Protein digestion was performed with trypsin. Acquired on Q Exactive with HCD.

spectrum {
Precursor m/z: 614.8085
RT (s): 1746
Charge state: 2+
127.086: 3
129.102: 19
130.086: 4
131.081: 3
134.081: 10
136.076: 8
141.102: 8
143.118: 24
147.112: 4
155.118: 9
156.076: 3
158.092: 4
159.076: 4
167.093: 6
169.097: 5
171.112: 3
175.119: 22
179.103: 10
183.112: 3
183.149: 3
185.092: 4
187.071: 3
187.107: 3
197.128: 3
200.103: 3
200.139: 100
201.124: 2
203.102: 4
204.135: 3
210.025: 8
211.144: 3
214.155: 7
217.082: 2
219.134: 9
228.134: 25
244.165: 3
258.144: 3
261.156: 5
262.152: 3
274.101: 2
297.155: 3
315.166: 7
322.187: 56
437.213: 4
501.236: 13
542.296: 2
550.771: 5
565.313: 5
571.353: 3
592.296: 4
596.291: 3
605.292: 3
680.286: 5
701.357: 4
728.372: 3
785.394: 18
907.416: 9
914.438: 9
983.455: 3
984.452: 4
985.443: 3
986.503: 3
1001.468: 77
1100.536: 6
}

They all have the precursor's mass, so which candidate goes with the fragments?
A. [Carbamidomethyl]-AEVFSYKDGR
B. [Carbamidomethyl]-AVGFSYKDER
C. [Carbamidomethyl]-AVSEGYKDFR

It's C: [Carbamidomethyl]-AVSEGYKDFR. Matched b and y ions stand at 3 for A, 6 for B and 13 for C.

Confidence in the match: 85%
Assignments:
m/z 175.119: y1
m/z 322.187: y2
m/z 437.213: y3
m/z 565.313: y4
m/z 728.372: y5
m/z 785.394: y6
m/z 914.438: y7
m/z 1001.468: y8
m/z 1100.536: y9
m/z 550.771: y9++
m/z 228.134: b2
m/z 315.166: b3
m/z 907.416: b8
m/z 158.092: y1-NH3
m/z 983.455: y8-H2O
m/z 297.155: b3-H2O
m/z 200.139: a2
m/z 159.076: internal EG-CO
m/z 169.097: internal VS-H2O
m/z 187.071: internal EG
m/z 187.107: internal VS
m/z 217.082: internal SE
m/z 274.101: internal SEG
m/z 136.076: imm. Y